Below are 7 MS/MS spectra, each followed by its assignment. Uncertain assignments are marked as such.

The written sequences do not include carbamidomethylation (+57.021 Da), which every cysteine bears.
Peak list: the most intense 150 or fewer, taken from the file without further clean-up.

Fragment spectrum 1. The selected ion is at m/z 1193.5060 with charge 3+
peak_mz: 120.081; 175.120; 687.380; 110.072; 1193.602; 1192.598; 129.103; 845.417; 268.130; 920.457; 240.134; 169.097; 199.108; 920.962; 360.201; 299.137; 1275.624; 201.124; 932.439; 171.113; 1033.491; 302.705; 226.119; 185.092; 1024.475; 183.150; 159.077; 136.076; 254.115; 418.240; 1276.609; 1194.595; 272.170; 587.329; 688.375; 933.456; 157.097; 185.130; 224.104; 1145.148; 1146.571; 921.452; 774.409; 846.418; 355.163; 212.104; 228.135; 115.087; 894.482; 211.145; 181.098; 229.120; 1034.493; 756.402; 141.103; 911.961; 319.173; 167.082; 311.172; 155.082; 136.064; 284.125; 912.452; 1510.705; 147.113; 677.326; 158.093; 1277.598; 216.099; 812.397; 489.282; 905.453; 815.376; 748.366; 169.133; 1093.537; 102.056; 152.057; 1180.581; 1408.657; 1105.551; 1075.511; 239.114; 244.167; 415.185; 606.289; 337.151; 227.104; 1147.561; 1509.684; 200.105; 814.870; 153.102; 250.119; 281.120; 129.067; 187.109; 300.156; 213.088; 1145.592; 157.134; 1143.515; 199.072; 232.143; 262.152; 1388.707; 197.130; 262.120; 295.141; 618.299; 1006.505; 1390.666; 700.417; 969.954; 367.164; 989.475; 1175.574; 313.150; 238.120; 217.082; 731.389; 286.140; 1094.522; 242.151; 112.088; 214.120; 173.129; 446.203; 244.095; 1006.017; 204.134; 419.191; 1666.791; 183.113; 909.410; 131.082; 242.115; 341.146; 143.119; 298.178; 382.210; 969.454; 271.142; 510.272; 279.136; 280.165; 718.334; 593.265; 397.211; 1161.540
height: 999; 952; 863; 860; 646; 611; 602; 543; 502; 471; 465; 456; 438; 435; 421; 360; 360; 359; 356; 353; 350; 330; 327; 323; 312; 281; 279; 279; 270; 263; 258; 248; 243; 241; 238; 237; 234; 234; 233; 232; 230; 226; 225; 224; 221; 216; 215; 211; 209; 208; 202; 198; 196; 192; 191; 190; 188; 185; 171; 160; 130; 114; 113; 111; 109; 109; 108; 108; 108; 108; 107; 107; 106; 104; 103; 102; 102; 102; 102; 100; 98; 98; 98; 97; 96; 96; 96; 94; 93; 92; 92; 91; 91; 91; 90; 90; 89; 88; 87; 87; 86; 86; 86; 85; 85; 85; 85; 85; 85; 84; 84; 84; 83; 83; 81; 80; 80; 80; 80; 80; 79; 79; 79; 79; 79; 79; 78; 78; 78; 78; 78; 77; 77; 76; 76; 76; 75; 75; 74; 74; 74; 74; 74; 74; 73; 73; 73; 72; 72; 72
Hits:
- TPSS[Phospho]PSLNHDFFSDMSTHTNNSSTMSPTAGSVR as its M+1 isotope: 40%
- TPS[Phospho]SPSLNHDFFSDMSTHTNNSSTMSPTAGSVR as its M+1 isotope: 25%
- T[Phospho]PSSPSLNHDFFSDMSTHTNNSSTMSPTAGSVR as its M+1 isotope: 10%
- TPSSPS[Phospho]LNHDFFSDMSTHTNNSSTMSPTAGSVR as its M+1 isotope: 5%
Same sequence; the site is what is uncertain.
Ion assignments (best match):
175.120 y1
418.240 y4
489.282 y5
687.380 y7
774.409 y8
905.453 y9
1006.505 y10
1093.537 y11
1180.581 y12
1408.657 y14
1509.684 y15
199.108 b2
286.140 b3
158.093 y1-NH3
756.402 y8-H2O
989.475 y10-NH3
1075.511 y11-H2O
1276.609 y13-H2O
1390.666 y14-H2O
814.870 y16-H2O^2
815.376 y16-NH3^2
909.410 y18-NH3^2
181.098 b2-H2O
268.130 b3-H2O
355.163 b4-H3PO4
171.113 a2
216.099 internal-AGS
280.165 internal-PSL-H2O
298.178 internal-PSL
110.072 immonium H
112.088 immonium R-NH3
120.081 immonium F

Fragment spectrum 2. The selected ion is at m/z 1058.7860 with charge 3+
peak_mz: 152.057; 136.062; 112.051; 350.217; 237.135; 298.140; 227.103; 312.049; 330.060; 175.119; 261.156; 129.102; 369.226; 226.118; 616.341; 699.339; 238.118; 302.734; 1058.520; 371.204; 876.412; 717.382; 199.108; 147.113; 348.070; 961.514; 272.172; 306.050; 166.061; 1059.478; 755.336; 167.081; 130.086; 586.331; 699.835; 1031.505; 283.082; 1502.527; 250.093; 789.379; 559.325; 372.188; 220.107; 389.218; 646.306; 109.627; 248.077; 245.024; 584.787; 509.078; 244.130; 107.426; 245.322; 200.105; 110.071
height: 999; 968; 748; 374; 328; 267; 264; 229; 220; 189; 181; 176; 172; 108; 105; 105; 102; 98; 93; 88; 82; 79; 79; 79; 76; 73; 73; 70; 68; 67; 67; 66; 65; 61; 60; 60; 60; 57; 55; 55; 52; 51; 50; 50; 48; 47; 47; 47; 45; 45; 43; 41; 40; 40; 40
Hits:
- VHLVGDSNSNSGSAS[Phospho]PAPEASSSS[Phospho]ATGGIQNK as its M+1 isotope: 10%
- VHLVGDSNSNSGSAS[Phospho]PAPEASS[Phospho]SSATGGIQNK as its M+1 isotope: 10%
- VHLVGDSNSNSGSAS[Phospho]PAPEASSS[Phospho]SATGGIQNK as its M+1 isotope: 10%
- VHLVGDSNSNSGSASPAPEAS[Phospho]SSS[Phospho]ATGGIQNK as its M+1 isotope: 5%
Same sequence; the site is what is uncertain.
Ion assignments (best match):
147.113 y1
261.156 y2
389.218 y3
559.325 y5
616.341 y6
717.382 y7
237.135 b2
350.217 b3
129.102 y1-H2O
130.086 y1-NH3
244.130 y2-NH3
371.204 y3-H2O
372.188 y3-NH3
1031.505 y11-H3PO4
110.071 immonium H

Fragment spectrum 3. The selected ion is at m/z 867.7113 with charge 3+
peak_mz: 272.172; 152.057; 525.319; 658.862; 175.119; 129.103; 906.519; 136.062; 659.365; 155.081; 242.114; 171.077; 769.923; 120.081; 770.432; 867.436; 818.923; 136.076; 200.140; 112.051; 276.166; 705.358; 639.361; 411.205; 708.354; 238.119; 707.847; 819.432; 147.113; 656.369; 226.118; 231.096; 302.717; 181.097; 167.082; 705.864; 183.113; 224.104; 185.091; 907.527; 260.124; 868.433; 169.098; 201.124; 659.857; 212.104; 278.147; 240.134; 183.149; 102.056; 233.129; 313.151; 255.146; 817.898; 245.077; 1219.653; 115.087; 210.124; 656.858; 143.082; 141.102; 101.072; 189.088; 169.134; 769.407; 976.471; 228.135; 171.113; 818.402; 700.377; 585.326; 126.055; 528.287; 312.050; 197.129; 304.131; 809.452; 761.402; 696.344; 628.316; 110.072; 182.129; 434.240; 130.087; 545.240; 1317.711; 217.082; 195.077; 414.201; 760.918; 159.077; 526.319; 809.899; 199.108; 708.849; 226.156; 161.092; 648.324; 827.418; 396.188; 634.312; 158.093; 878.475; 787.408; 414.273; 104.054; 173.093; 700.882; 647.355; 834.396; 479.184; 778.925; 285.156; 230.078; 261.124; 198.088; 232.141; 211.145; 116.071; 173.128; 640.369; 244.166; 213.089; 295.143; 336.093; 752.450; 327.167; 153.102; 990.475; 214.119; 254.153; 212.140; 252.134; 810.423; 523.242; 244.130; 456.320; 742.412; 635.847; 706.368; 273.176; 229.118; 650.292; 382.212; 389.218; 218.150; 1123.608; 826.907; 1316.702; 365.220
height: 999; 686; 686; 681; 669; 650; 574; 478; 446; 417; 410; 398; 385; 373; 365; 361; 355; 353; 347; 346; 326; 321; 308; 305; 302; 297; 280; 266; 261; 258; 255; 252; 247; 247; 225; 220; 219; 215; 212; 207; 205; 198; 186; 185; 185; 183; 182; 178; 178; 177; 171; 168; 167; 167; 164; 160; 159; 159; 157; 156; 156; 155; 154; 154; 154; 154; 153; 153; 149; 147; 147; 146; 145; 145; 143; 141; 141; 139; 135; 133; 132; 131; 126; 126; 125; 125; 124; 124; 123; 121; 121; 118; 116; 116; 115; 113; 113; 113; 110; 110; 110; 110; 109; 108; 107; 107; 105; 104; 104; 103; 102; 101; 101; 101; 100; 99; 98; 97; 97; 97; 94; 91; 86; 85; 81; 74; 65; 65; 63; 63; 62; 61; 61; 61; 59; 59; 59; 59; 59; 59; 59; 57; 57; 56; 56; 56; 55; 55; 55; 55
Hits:
- TSAATMSSNPGT[Phospho]PPFS[Phospho]PGLNPGVPR as its M+1 isotope: 40%
- TSAATMSS[Phospho]NPGTPPFS[Phospho]PGLNPGVPR as its M+1 isotope: 20%
- TSAATMS[Phospho]SNPGTPPFS[Phospho]PGLNPGVPR as its M+1 isotope: 15%
- TSAAT[Phospho]MSSNPGTPPFS[Phospho]PGLNPGVPR as its M+1 isotope: 10%
Same sequence; the site is what is uncertain.
Ion assignments (best match):
175.119 y1
272.172 y2
525.319 y5
639.361 y6
752.450 y7
809.452 y8
906.519 y9
707.847 y13^2
189.088 b2
260.124 b3
650.292 b7
158.093 y1-NH3
255.146 y2-NH3
1219.653 y12-H3PO4
1316.702 y13-H3PO4
658.862 y13-H3PO4^2
171.077 b2-H2O
242.114 b3-H2O
313.151 b4-H2O
414.201 b5-H2O
545.240 b6-H2O
161.092 a2
226.118 internal-AAT-H2O
244.130 internal-AAT
285.156 internal-GLN
304.131 internal-ATM
336.093 internal-PGT[Phospho]
382.212 internal-PGLN
104.054 immonium M
120.081 immonium F
273.176 y2 isotope
526.319 y5 isotope
640.369 y6 isotope
659.365 y13-H3PO4^2 isotope
708.354 y13^2 isotope
907.527 y9 isotope
1317.711 y13-H3PO4 isotope

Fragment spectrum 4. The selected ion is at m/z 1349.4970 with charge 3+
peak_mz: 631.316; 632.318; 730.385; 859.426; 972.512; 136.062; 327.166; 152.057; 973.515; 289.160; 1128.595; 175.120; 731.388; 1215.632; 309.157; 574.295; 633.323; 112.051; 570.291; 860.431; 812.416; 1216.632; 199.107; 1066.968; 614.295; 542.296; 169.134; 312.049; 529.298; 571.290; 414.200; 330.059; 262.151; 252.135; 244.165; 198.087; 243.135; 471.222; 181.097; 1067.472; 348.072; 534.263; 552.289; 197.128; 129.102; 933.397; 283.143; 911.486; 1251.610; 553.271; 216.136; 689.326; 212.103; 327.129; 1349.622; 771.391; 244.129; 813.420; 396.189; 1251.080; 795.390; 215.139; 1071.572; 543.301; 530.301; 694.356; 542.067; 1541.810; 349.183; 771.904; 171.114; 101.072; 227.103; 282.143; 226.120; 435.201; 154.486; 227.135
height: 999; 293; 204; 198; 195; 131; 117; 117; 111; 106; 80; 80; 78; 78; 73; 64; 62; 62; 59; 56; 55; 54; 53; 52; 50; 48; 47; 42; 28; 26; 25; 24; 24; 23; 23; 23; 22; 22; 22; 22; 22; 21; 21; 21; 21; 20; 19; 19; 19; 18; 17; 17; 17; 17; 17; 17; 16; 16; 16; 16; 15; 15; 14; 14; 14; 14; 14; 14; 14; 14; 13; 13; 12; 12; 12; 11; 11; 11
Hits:
- ELQS[Phospho]GDEM[Oxidation]DDDDES[Phospho]DDETDGEPTQSGVIEVPGGASSR as its M+2 isotope: 40%
- ELQS[Phospho]GDEM[Oxidation]DDDDESDDET[Phospho]DGEPTQSGVIEVPGGASSR as its M+2 isotope: 25%
- ELQ[Deamidated]S[Phospho]GDEM[Oxidation]DDDDES[Phospho]DDETDGEPTQSGVIEVPGGASSR as its M+1 isotope: 15%
- ELQSGDEM[Oxidation]DDDDES[Phospho]DDET[Phospho]DGEPTQSGVIEVPGGASSR as its M+2 isotope: 5%
Ion assignments (best match):
175.120 y1
262.151 y2
349.183 y3
534.263 y6
631.316 y7
730.385 y8
859.426 y9
972.512 y10
1071.572 y11
1128.595 y12
1215.632 y13
243.135 b2
614.295 y7-NH3
215.139 a2
169.134 internal-VP-CO
171.114 internal-PT-CO
181.097 internal-PT-H2O
197.128 internal-VP
199.107 internal-PT
212.103 internal-PGG
226.120 internal-SGV-H2O
227.103 internal-EP
244.129 internal-SGV
309.157 internal-PTQ-H2O
327.166 internal-PTQ
414.200 internal-PTQS
471.222 internal-PTQSG
570.291 internal-PTQSGV
101.072 immonium Q
571.290 internal-PTQSGV isotope
632.318 y7 isotope
633.323 y7 2nd isotope
731.388 y8 isotope
860.431 y9 isotope
973.515 y10 isotope
1216.632 y13 isotope

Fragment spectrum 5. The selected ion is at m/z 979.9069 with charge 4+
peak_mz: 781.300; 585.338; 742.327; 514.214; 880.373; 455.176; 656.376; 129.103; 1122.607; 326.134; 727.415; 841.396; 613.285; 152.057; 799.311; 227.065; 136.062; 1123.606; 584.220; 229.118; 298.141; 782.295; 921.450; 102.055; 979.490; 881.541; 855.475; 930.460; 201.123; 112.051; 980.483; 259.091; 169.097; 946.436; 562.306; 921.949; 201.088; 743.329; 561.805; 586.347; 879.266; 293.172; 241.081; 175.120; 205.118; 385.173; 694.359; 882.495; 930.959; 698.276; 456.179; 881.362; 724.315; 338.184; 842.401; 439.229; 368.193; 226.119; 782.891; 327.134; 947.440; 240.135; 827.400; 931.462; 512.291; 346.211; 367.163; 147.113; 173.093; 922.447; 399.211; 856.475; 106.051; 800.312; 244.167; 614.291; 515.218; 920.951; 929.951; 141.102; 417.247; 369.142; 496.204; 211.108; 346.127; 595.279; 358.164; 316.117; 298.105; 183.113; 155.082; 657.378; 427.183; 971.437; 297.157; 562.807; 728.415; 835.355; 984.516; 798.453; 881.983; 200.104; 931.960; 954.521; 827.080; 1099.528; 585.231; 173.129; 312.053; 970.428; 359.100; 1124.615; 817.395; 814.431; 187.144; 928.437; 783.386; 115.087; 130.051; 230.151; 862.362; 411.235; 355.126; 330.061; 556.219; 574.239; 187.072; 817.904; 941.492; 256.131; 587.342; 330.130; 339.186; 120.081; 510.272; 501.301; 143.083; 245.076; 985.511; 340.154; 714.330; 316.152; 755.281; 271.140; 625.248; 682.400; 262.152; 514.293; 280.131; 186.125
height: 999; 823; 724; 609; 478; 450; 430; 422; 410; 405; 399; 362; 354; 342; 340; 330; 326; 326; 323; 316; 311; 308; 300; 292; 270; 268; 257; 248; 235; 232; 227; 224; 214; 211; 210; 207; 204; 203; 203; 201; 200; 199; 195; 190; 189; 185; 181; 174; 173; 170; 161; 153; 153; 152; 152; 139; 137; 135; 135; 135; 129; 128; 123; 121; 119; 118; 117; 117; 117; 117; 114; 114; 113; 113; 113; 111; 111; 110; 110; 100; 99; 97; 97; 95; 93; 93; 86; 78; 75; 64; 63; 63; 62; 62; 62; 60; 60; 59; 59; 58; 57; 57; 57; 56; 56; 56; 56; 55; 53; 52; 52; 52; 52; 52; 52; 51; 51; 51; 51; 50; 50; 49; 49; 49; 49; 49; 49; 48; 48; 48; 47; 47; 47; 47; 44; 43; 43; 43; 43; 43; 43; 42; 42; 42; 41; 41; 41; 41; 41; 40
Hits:
- LSVDET[Phospho]KPAPAAAN[Deamidated]GNDS[Phospho]DAESGDEEAEEGAAAPAAGAAK as its M+1 isotope: 30%
- LS[Phospho]VDET[Phospho]KPAPAAANGNDSDAESGDEEAEEGAAAPAAGAAK as its M+2 isotope: 15%
- LSVDET[Phospho]KPAPAAANGNDSDAES[Phospho]GDEEAEEGAAAPAAGAAK as its M+2 isotope: 10%
- LSVDET[Phospho]KPAPAAANGNDS[Phospho]DAESGDEEAEEGAAAPAAGAAK as its M+2 isotope: 10%
Ion assignments (best match):
147.113 y1
346.211 y4
417.247 y5
585.338 y7
293.172 y7^2
656.376 y8
727.415 y9
798.453 y10
855.475 y11
984.516 y12
201.123 b2
427.183 b7^2
595.279 b11^2
129.103 y1-H2O
183.113 b2-H2O
835.355 b7-H2O
173.129 a2
102.055 immonium E
586.347 y7 isotope
657.378 y8 isotope
728.415 y9 isotope
856.475 y11 isotope
985.511 y12 isotope

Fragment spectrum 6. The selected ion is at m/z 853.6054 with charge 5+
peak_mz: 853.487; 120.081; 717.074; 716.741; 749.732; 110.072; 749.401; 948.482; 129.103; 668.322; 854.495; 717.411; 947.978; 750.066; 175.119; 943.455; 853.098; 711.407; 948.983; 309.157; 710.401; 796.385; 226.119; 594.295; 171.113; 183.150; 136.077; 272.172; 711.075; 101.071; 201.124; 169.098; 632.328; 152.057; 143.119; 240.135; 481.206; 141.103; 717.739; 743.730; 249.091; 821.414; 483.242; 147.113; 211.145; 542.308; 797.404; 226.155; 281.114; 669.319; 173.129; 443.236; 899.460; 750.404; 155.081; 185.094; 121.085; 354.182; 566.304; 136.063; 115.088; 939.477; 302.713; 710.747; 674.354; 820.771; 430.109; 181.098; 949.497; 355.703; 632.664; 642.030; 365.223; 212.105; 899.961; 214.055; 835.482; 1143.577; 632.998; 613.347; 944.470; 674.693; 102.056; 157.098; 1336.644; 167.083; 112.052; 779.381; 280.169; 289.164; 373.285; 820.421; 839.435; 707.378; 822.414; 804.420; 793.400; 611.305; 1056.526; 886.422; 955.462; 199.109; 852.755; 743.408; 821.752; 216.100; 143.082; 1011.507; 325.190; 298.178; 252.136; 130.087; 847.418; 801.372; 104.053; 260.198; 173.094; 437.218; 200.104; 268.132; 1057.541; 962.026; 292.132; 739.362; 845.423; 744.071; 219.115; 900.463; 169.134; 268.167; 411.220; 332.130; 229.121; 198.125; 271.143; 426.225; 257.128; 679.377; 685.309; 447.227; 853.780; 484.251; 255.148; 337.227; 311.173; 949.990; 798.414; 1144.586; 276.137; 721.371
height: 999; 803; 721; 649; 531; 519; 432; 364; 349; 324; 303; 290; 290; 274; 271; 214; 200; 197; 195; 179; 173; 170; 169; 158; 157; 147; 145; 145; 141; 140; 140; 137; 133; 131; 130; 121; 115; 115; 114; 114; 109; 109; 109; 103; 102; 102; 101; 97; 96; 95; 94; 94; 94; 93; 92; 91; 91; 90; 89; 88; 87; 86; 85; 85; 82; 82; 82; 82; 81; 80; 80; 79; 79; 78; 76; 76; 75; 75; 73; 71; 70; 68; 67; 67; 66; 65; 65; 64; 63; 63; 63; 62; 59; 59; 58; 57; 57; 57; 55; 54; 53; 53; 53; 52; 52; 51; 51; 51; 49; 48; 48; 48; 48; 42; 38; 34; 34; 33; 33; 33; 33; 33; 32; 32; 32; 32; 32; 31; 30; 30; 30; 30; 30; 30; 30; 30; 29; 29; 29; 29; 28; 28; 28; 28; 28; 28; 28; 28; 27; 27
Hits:
- TM[Oxidation]T[Phospho]PQQPAFMRPQATGYDHLPPGITSQASLFQGQGHNR as its M+2 isotope: 70%
- TM[Oxidation]TPQQPAFMRPQATGY[Phospho]DHLPPGITSQASLFQGQGHNR as its M+2 isotope: 5%
Same sequence; the site is what is uncertain.
Ion assignments (best match):
175.119 y1
289.164 y2
426.225 y3
483.242 y4
611.305 y5
668.322 y6
796.385 y7
943.455 y8
1056.526 y9
1143.577 y10
899.460 y17^2
947.978 y18^2
632.328 y18^3
249.091 b2
430.109 b3
939.477 y18-NH3^2
185.094 b2-CH4SO
332.130 b3-H3PO4
685.309 b6-H3PO4
252.136 internal-PPG
268.167 internal-PGI
354.182 internal-PQQ
365.223 internal-LPPG
101.071 immonium Q
104.053 immonium M
110.072 immonium H
120.081 immonium F
136.077 immonium Y
121.085 immonium F isotope
632.664 y18^3 isotope
632.998 y18^3 2nd isotope
899.961 y17^2 isotope
900.463 y17^2 2nd isotope
948.482 y18^2 isotope
948.983 y18^2 2nd isotope
1144.586 y10 isotope

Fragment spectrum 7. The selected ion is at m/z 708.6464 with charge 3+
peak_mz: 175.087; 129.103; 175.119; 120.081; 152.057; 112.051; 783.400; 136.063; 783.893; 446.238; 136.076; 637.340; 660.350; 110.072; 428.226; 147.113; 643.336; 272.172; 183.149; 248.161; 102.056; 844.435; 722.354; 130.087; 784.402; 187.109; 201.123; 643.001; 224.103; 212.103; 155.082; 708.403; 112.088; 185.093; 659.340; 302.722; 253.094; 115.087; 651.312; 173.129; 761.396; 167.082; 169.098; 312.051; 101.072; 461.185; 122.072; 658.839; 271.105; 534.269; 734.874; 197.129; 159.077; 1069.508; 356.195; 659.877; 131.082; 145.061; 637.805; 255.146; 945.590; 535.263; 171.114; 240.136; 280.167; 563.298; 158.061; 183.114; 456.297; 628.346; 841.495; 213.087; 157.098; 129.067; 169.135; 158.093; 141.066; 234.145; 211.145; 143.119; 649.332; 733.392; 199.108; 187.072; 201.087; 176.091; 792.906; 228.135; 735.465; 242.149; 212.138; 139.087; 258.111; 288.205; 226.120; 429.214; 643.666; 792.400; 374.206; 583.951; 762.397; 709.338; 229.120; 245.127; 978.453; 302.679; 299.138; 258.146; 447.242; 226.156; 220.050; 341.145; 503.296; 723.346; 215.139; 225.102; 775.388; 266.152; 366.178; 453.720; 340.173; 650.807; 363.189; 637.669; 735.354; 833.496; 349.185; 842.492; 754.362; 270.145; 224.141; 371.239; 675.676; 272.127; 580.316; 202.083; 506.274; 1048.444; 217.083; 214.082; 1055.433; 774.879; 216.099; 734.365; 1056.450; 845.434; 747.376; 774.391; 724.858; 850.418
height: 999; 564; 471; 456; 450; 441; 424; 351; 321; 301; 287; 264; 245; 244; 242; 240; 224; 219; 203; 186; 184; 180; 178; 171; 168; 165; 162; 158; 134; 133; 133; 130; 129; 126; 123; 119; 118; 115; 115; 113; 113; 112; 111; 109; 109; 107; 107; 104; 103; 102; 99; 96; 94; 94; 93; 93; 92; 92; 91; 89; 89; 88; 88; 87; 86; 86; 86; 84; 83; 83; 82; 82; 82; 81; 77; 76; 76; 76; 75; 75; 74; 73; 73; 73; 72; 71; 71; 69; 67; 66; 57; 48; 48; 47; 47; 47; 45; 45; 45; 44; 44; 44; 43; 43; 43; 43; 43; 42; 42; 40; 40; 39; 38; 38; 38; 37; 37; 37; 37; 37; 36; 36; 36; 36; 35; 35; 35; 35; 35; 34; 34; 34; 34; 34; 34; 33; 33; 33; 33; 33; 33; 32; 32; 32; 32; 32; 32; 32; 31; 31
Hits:
- SGSGILLDHDDAESS[Phospho]LPSSR as its M+1 isotope: 30%
- SGSGILLDHDDAES[Phospho]SLPSSR as its M+1 isotope: 10%
Same sequence; the site is what is uncertain.
Ion assignments (best match):
175.119 y1
349.185 y3
446.238 y4
280.167 y5^2
145.061 b2
158.093 y1-NH3
245.127 y2-NH3
428.226 y4-H2O
429.214 y4-NH3
628.346 y6-H3PO4
214.082 b3-H2O
271.105 b4-H2O
102.056 immonium E
110.072 immonium H
112.088 immonium R-NH3
447.242 y4 isotope

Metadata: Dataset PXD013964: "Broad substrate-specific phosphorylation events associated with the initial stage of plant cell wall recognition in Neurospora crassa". This sample is of Neurospora crassa origin. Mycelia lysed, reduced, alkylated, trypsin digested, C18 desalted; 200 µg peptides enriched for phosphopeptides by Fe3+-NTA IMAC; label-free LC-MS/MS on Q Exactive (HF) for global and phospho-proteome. Digestion was done with trypsin.